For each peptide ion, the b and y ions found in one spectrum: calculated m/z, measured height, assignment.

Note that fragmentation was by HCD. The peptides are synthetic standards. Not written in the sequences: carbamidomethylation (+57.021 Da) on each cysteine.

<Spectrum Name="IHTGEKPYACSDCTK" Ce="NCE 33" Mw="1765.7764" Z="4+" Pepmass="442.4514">
<mzs>147.113 248.160 251.150 269.635 352.198 408.191 463.740 499.259 523.218 538.262 579.274 610.250 666.357 770.281</mzs>
<intensities>34 31 100 5 17 66 28 25 39 20 8 71 4 9</intensities>
<assignment>"y1" "y2" "b2" "b5++" "b3" "y3" "b8++" "b9++" "y4" "b5" "b10++" "y5" "b6" "y6"</assignment>
</Spectrum>

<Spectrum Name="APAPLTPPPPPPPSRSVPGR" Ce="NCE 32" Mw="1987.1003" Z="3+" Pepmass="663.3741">
<mzs>169.097 175.119 240.134 329.193 337.187 450.271 525.296 551.319 573.823 622.349 670.875 719.402 745.424 769.926 826.468 874.994 910.513 1049.585 1146.638 1243.691 1340.743</mzs>
<intensities>11 1 6 1 3 3 4 6 12 47 42 100 1 20 4 15 10 1 2 3 1</intensities>
<assignment>"b2" "y1" "b3" "y3" "b4" "b5" "y10++" "b6" "y11++" "y12++" "y13++" "y14++" "b8" "y15++" "y16++" "y17++" "y18++" "y10" "y11" "y12" "y13"</assignment>
</Spectrum>

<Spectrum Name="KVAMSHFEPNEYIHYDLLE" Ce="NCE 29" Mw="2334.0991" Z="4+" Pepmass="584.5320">
<mzs>148.060 228.171 261.145 299.208 327.673 401.207 430.248 451.735 465.729 514.255 561.936 571.277 616.291 635.798 654.633 692.328 717.330 730.023 773.872 801.408 842.401 909.920 923.933 930.450 981.446 1037.988</mzs>
<intensities>90 2 10 1 3 4 1 4 24 2 8 2 3 4 100 35 5 1 3 1 4 1 1 6 16 14</intensities>
<assignment>"y1" "b2" "y2" "b3" "b6++" "b7++" "b4" "y7++" "b8++" "b9++" "b14+++" "b10++" "b15+++" "b11++" "b16+++" "b17+++" "b12++" "b18+++" "b13++" "b7" "b14++" "y14++" "b15++" "b8" "b16++" "b17++"</assignment>
</Spectrum>

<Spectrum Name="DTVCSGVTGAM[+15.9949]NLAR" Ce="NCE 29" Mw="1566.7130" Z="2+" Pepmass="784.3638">
<mzs>175.119 217.082 246.156 316.150 359.240 425.216 473.283 476.181 563.213 620.234 626.792 676.326 691.356 719.303 748.377 820.351 849.425 948.493 1005.515 1092.547 1252.577 1351.646</mzs>
<intensities>9 27 10 15 3 2 6 9 2 6 11 3 10 5 53 3 100 16 48 61 41 3</intensities>
<assignment>"y1" "b2" "y2" "b3" "y3" "y8++" "y4" "b4" "b5" "b6" "y12++" "y13++" "y6" "b7" "y7" "b8" "y8" "y9" "y10" "y11" "y12" "y13"</assignment>
</Spectrum>

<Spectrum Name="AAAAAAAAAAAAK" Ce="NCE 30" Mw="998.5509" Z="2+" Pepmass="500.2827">
<mzs>143.081 147.113 214.119 218.150 285.156 289.187 322.690 356.193 358.208 360.224 393.727 427.230 429.246 431.261 498.267 502.298 569.304 573.336 640.341 644.373 711.378 715.410 786.447 857.484 928.521</mzs>
<intensities>64 12 100 8 75 10 2 54 6 11 2 41 2 17 19 35 13 65 6 92 2 93 50 30 2</intensities>
<assignment>"b2" "y1" "b3" "y2" "b4" "y3" "y8++" "b5" "y9++" "y4" "y10++" "b6" "y11++" "y5" "b7" "y6" "b8" "y7" "b9" "y8" "b10" "y9" "y10" "y11" "y12"</assignment>
</Spectrum>

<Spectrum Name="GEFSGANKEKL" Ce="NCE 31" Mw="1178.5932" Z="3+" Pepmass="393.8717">
<mzs>132.102 187.071 260.197 316.192 351.711 380.222 389.239 423.738 497.272 517.334 631.377 702.414 759.436 846.468</mzs>
<intensities>30 100 41 12 17 41 18 89 20 31 41 21 81 95</intensities>
<assignment>"y1" "b2" "y2" "y5++" "y6++" "y7++" "y3" "y8++" "y9++" "y4" "y5" "y6" "y7" "y8"</assignment>
</Spectrum>

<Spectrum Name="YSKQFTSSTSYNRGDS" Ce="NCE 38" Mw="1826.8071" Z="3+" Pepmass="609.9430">
<mzs>106.050 221.077 251.103 327.666 356.156 378.190 379.198 399.672 421.706 434.199 465.222 507.256 548.242 654.325 711.306 755.372 789.363 798.338 842.404 899.385 929.436 986.417 1073.449 1174.497 1321.566 1449.624</mzs>
<intensities>10 3 20 1 2 4 6 1 2 16 1 18 60 11 77 4 2 100 3 39 1 21 20 4 3 1</intensities>
<assignment>"y1" "y2" "b2" "b5++" "y6++" "b6++" "b3" "y7++" "b7++" "y4" "b8++" "b4" "y5" "b5" "y6" "b6" "y14++" "y7" "b7" "y8" "b8" "y9" "y10" "y11" "y12" "y13"</assignment>
</Spectrum>

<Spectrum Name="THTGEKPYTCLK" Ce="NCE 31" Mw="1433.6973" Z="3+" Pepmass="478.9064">
<mzs>147.113 239.114 260.197 340.162 376.190 391.199 397.183 420.228 455.247 521.275 526.226 588.261 598.803 654.321 667.332 684.339 781.391 909.486</mzs>
<intensities>20 99 7 13 2 51 5 13 9 39 13 2 49 10 2 43 100 6</intensities>
<assignment>"y1" "b2" "y2" "b3" "b7++" "y6++" "b4" "y3" "y7++" "y4" "b5" "b10++" "y10++" "b6" "y11++" "y5" "y6" "y7"</assignment>
</Spectrum>

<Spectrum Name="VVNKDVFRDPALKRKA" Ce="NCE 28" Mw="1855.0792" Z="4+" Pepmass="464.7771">
<mzs>199.144 313.187 343.737 358.529 392.264 401.244 434.266 441.282 472.609 479.777 515.307 537.291 553.321 556.309 586.344 589.684 601.362 650.896 655.377 686.467 708.410 772.457 783.520 829.478</mzs>
<intensities>10 2 1 1 99 1 15 1 2 1 11 60 100 6 50 2 4 5 1 2 17 4 3 1</intensities>
<assignment>"b2" "b3" "y6++" "b9+++" "y7++" "y10+++" "y11+++" "b4" "y12+++" "b8++" "y13+++" "b9++" "y14+++" "b5" "y15+++" "b15+++" "y10++" "y11++" "b6" "y6" "y12++" "y13++" "y7" "y14++"</assignment>
</Spectrum>

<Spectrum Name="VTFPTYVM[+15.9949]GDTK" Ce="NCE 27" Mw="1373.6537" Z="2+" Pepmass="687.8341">
<mzs>147.113 201.123 248.160 333.660 348.192 363.187 415.192 420.209 445.245 465.715 514.242 546.292 567.244 587.776 638.300 666.313 709.356 808.424 829.376 930.424 1027.476 1127.508 1174.545 1275.593</mzs>
<intensities>3 20 16 1 1 1 1 4 1 2 100 1 7 74 1 10 1 1 12 15 88 1 16 3</intensities>
<assignment>"y1" "b2" "y2" "y6++" "b3" "y3" "y7++" "y4" "b4" "y8++" "y9++" "b5" "y5" "y10++" "y11++" "y6" "b6" "b7" "y7" "y8" "y9" "b10" "y10" "y11"</assignment>
</Spectrum>

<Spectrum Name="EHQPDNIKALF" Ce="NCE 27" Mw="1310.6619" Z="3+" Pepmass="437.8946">
<mzs>166.086 267.109 279.170 395.167 478.302 517.257 573.799 591.386 607.247 705.429 721.290 834.374</mzs>
<intensities>100 13 2 25 22 12 4 5 4 5 10 11</intensities>
<assignment>"y1" "b2" "y2" "b3" "y4" "b9++" "b10++" "y5" "b5" "y6" "b6" "b7"</assignment>
</Spectrum>

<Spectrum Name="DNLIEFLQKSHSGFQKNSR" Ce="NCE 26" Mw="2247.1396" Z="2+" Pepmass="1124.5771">
<mzs>175.119 230.077 343.161 376.194 456.245 504.289 585.288 632.347 732.356 758.903 779.416 832.437 836.437 845.440 896.958 923.469 953.500 973.499 1060.528 1067.064 1147.560 1188.626 1275.655 1403.714</mzs>
<intensities>18 16 31 14 14 8 18 10 17 15 8 49 12 14 31 31 18 7 33 100 60 13 27 13</intensities>
<assignment>"y1" "b2" "b3" "y3" "b4" "y4" "b5" "y5" "b6" "y13++" "y6" "y14++" "y7" "b7" "y15++" "y8" "y16++" "b8" "y9" "y18++" "y10" "b10" "y11" "y12"</assignment>
</Spectrum>

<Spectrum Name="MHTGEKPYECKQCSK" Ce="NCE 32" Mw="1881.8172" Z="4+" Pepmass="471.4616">
<mzs>147.113 234.145 261.127 269.107 370.154 394.175 400.511 405.683 470.205 522.234 538.913 551.736 579.578 584.599 600.263 617.255 650.329 664.310 681.302 684.313 728.832 757.342 810.360 939.402 1102.466</mzs>
<intensities>29 9 13 68 10 19 33 19 5 19 52 22 11 27 100 6 6 12 6 7 7 15 13 10 9</intensities>
<assignment>"y1" "y2" "b7+++" "b2" "b3" "y3" "y9+++" "y6++" "y7++" "y4" "y13+++" "y8++" "b14+++" "y14+++" "y9++" "b10++" "y5" "y10++" "b11++" "b6" "y11++" "y12++" "y6" "y7" "y8"</assignment>
</Spectrum>

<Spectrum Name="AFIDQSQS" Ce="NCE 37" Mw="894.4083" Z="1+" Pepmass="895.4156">
<mzs>106.050 219.113 234.108 321.140 332.197 447.224 449.199 564.226 575.282 662.314</mzs>
<intensities>2 100 9 5 13 11 1 1 1 1</intensities>
<assignment>"y1" "b2" "y2" "y3" "b3" "b4" "y4" "y5" "b5" "b6"</assignment>
</Spectrum>